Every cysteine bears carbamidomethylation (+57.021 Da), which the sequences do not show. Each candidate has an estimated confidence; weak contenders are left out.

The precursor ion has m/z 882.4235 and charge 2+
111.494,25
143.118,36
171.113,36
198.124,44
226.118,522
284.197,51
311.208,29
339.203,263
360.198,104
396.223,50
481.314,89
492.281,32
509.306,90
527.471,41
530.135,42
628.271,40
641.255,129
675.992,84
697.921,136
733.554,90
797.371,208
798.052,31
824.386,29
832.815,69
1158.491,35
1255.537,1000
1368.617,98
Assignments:
y3: 360.20
y7: 824.39
y10: 1158.49
y11: 1255.54
y11++: 628.27
y12: 1368.62
y14++: 797.37
b2: 171.11
b4: 396.22
b5: 509.31
b5-NH3: 492.28
a2: 143.12
a5: 481.31
internal-PQ-CO: 198.12
internal-PQ: 226.12
internal-LPQ: 339.20
Proposed peptides:
1. GLPQLPSSCYSVDQGR | probable, 90%
PTMs: only the fixed ones | Calculated monoisotopic mass: 1762.8308 Da | Mass error: +0.9 ppm | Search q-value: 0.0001 | From protein: DENN domain-containing protein 2B (Dennd2b, Q924W7) | Species: Mus musculus | Observed mass: 1762.832 Da | Order not fixed by the main ion series: G1-L2, P3-Q4, S7-C9, Y10-D13, Q14-R16

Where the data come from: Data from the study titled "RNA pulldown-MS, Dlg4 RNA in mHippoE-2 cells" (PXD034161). Sampled organism(s): Mus musculus. Sample details: strain: mHippoE-2; material: hippocampal cell line lysate; extract: RNA pulldown, streptavidin-agarose, biotin elution. Protein cleavage by trypsin. Acquisition was done on Q Exactive HF.